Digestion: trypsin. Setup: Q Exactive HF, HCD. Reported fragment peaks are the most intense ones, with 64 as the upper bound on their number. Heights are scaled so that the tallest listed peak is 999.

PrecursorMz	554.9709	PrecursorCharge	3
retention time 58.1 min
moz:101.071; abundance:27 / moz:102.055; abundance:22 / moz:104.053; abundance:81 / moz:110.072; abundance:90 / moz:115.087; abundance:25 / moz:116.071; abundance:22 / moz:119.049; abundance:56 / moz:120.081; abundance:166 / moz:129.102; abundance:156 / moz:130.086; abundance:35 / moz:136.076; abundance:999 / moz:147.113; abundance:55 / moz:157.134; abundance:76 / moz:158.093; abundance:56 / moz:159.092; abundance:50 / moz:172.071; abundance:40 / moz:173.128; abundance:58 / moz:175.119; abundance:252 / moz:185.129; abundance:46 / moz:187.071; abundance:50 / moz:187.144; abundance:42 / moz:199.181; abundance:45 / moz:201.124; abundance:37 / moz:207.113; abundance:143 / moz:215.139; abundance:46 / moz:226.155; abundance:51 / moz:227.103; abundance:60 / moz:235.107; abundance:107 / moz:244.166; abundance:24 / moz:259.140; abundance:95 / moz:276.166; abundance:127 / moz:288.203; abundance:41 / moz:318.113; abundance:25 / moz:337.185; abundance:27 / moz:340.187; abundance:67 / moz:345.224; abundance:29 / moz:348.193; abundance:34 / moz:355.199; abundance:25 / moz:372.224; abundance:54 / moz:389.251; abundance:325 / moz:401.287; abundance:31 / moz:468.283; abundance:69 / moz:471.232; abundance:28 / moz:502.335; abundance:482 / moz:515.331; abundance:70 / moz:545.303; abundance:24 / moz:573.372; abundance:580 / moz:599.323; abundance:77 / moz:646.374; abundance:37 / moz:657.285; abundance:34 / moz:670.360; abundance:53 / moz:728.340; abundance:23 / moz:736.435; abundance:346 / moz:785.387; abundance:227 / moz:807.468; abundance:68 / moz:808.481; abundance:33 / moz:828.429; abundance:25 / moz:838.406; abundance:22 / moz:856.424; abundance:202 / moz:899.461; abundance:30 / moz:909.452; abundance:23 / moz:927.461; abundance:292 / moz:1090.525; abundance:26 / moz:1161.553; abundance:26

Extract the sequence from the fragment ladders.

The precursor has m/z 554.9709 and charge 3+, which gives a neutral mass of 1661.891 Da.

y fragments, read from the C-terminus, starting with one water and one proton (19.018):
y1 175.119: +156.101 = R
y2 276.166: +101.047 = T
y3 389.251: +113.085 = L/I
y4 502.335: +113.084 = L/I
y5 573.372: +71.037 = A
y6 736.435: +163.063 = Y
y7 807.468: +71.033 = A
Remaining mass between the last y ion and MH+: 855.43 = a gap that this step does not resolve

Starting from a proton (1.007), the b series reads from the N-terminus:
b2 226.155: +225.148 = a gap that fits K + P (order open)
b3 355.199: +129.044 = E
b4 468.283: +113.084 = L/I
b5 599.323: +131.040 = M
b6 670.360: +71.037 = A
b7 785.387: +115.027 = D
b8 856.424: +71.037 = A
b9 927.461: +71.037 = A
b10 1090.525: +163.064 = Y
b11 1161.553: +71.028 = A

These steps get as far as [gap 225.148]ELMADAAYALLTR, leaving the gaps open. L stands for leucine or isoleucine, which have the same mass.

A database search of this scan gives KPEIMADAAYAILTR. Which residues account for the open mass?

Gap 225.148 -> KP (225.148)
The peptide's calculated mass is 1661.881 Da.

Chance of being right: 99%
Annotated peaks: E immonium at 102.055 | M immonium at 104.053 | Y immonium at 136.076 | int. AI-CO at 157.134 | y1-NH3 at 158.093 | y1 at 175.119 | int. AI at 185.129 | int. AD at 187.071 | int. LT-CO at 187.144 | int. AY-CO at 207.113 | int. LT at 215.139 | b2 at 226.155 | int. PE at 227.103 | int. AY at 235.107 | y2-NH3 at 259.140 | y2 at 276.166 | int. MAD at 318.113 | b3-H2O at 337.185 | int. PEI at 340.187 | int. YAI at 348.193 | b3 at 355.199 | y3-NH3 at 372.224 | y3 at 389.251 | b4 at 468.283 | y4 at 502.335 | y5 at 573.372 | b5 at 599.323 | b6 at 670.360 | y6 at 736.435 | b7 at 785.387 | y7 at 807.468 | a8 at 828.429 | b8-H2O at 838.406 | b8 at 856.424 | a9 at 899.461 | b9-H2O at 909.452 | b9 at 927.461 | b10 at 1090.525 | b11 at 1161.553